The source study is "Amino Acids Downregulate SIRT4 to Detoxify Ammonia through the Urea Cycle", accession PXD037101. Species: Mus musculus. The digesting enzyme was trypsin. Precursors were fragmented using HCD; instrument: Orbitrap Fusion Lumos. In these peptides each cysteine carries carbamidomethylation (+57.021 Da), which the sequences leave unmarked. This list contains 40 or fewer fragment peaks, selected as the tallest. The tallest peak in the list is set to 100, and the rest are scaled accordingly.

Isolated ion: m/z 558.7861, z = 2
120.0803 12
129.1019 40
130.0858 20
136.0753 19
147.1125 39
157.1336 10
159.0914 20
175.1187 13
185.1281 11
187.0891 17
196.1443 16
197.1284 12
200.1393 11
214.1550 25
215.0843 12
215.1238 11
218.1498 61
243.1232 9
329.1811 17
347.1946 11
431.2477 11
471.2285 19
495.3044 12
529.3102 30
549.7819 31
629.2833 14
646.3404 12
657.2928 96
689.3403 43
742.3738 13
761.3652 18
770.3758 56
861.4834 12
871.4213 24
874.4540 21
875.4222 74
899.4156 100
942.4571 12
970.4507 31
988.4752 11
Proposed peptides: none found
Measured neutral mass: 1115.558 Da